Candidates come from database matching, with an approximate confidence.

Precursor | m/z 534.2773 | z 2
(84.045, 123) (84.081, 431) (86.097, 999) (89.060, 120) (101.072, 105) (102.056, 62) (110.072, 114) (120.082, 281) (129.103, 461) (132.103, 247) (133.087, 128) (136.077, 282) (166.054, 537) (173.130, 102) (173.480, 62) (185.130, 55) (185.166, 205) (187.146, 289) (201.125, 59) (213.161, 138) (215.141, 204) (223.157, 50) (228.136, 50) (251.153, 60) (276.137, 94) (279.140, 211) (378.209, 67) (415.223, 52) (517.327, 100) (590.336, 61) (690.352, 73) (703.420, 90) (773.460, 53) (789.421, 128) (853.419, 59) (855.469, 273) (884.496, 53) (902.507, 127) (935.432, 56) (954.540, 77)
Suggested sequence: TLAEFQVIM(ox)
Probability correct: 0.99
Molecular formula: C48H78N10O15S | Calculated mass: 1066.5369 Da | Explained intensity: 58% | Protein's organism: Homo sapiens | Observed mass: 1066.540 Da
What each peak is:
86.10,imm L/I
166.05,y(1)+
187.15,a(2)+
120.08,imm F
279.14,y(2)+
185.17,VI-CO internal
215.14,b(2)+
213.16,VI internal
789.42,b(7)+
902.51,b(8)+
84.05,imm E-H2O
101.07,imm Q
276.14,FQ internal
690.35,b(6)+
378.21,y(3)+
102.06,imm E
853.42,y(7)+
185.13,LA internal
884.50,b(8)-H2O+
415.22,b(4)+
228.14,QV internal

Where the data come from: Organism of origin: Homo sapiens. Sample conditions: run type: fraction series; strain: SK-N-MC expressing HLA-A*02:01; material: cells; health: Ewing sarcoma; treatment: interferon gamma; dose: 100 IU/mL; time: 24 h; extract: HLA class I peptides (bb7.2 immunoprecipitation); fraction: 3. Prep note: protease digestion skipped. The instrument in this experiment was Orbitrap Fusion; ions were fragmented by HCD.